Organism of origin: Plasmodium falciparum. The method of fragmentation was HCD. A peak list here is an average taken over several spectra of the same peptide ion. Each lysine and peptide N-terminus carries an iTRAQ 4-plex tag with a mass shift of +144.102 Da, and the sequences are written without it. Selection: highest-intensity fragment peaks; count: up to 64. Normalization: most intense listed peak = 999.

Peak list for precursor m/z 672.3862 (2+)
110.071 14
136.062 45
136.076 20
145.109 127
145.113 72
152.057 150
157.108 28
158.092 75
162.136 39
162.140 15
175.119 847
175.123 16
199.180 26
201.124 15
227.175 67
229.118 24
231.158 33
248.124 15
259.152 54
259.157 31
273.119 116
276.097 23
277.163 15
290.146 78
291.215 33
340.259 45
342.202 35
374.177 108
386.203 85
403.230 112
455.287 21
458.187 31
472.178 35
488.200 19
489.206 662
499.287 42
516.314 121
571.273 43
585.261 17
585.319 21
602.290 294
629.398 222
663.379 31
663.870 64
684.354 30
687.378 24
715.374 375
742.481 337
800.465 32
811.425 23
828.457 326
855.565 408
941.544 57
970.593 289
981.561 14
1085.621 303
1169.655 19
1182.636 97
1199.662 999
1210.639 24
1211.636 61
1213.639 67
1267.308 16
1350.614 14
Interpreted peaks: tag ion (145.11); y1-H2O (157.11); y1-NH3 (158.09); y1 (175.12); int IL-CO (199.18); int DI-CO (201.12); int IL (227.18); int DI (229.12); a1 (231.16); b1 (259.15); y2-NH3 (273.12); y2 (290.15); int ILL (340.26); int DIL (342.20); b2 (374.18); y3-NH3 (386.20); y3 (403.23); int DILL (455.29); b3-NH3 (472.18); b3 (489.21); y4-NH3 (499.29); y4 (516.31); b4-NH3 (585.26); b4 (602.29); y5 (629.40); p-H2O 2+ (663.38); p-NH3 2+ (663.87); a5 (687.38); b5 (715.37); y6 (742.48); a6 (800.47); b6-NH3 (811.43); b6 (828.46); y7 (855.57); b7 (941.54); y8 (970.59); y9 (1085.62); b9 (1169.66)
Likeliest peptide: NDDILLILDR - 0.99
PTMs: only the fixed ones | Chemical formula: C56[13C]3H102N15[15N]O19 | Monoisotopic mass: 1342.7578 Da | Explained intensity: 74% | Backbone bonds with an ion: 9 of 9